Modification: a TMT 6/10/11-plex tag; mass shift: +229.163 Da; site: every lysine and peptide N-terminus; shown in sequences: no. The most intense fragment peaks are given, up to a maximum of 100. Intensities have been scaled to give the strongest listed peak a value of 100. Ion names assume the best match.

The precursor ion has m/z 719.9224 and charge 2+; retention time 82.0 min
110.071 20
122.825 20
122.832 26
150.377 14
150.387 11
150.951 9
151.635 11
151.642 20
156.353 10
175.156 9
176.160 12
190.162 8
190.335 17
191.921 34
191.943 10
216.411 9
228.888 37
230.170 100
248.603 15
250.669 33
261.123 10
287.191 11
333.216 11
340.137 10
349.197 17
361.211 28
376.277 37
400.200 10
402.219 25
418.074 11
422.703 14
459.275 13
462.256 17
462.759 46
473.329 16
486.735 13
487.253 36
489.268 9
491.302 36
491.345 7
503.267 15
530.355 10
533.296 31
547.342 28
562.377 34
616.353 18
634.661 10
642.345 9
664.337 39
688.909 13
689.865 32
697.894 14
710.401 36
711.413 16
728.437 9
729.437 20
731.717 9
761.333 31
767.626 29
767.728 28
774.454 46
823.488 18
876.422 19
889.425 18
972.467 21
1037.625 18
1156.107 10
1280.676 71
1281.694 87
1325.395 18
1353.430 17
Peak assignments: 230.170 is intact tag, 287.191 is b1, 376.277 is y1, 402.219 is b2, 503.267 is b3, 547.342 is y4, 616.353 is b4, 710.401 is y5, 711.413 is precursor-NH3^2+, 729.437 is b5, 823.488 is y6, 1037.625 is y8
Match: GDTLIYGGGK
Match confidence: confident
Mods: only the fixed ones
Precursor mass error: +4.8 ppm
Intensity explained: 22%
Precursor neutral mass: 1437.830 Da
Order not shown by the fragments: none

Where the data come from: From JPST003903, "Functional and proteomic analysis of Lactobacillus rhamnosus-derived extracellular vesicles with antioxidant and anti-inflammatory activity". Sample organism: Lacticaseibacillus rhamnosus. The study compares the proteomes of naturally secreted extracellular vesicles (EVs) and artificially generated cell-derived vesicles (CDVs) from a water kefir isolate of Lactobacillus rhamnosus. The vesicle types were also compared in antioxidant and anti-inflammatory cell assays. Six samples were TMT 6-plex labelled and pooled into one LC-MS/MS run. The sample: strain: BS-Pro-8 (KCTC 15876BP); material: bacterial vesicles (extracellular vesicles and cell-derived vesicles, pooled); method: TMT 6-plex, nano-LC C18, Orbitrap Exploris 480; tmt channels: extracellular vesicles and cell-derived vesicles. Peptides were produced with trypsin as the protease. For these spectra the fragmentation method was HCD.